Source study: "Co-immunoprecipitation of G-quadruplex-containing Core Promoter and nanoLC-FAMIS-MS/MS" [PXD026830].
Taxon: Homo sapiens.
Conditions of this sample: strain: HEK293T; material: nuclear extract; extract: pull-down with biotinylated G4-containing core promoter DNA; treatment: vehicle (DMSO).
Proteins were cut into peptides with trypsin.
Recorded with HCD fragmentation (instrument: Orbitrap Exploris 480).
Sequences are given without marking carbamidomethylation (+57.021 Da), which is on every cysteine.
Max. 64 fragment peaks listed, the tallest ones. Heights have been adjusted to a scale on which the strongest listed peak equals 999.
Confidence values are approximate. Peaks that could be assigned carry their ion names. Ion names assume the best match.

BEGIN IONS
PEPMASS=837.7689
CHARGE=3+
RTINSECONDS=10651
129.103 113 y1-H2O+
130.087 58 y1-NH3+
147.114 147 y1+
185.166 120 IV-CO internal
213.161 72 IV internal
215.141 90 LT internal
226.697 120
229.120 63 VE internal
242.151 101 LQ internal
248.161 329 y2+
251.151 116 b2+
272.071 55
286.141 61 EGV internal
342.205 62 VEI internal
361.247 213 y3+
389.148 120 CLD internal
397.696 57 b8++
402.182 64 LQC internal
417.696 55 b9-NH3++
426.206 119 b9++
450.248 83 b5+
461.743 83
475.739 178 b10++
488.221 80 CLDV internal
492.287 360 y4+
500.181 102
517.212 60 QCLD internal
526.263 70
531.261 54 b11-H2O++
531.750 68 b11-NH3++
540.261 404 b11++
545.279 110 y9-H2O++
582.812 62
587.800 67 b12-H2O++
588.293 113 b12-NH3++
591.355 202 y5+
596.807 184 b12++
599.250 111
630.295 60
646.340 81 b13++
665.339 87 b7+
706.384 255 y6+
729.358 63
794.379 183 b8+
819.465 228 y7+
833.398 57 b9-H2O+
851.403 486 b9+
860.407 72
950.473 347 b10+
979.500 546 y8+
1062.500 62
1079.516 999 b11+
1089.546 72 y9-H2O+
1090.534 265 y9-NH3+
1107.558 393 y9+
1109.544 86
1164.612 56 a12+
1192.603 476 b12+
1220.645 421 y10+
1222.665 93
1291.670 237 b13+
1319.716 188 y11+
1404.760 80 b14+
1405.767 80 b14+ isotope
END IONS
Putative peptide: LHAGATNEGVEIVLQCLDVMLTK (very strong, 99%)
Modified residues: only the fixed ones; Calculated mass: 2510.2873 Da; Precursor mass error: -1.0 ppm; Intensity explained: 90%; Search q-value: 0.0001; Source protein: Nucleolar complex protein 3 homolog (NOC3L, Q8WTT2); Residues: 591-613; Species: Homo sapiens; Measured neutral mass: 2510.285 Da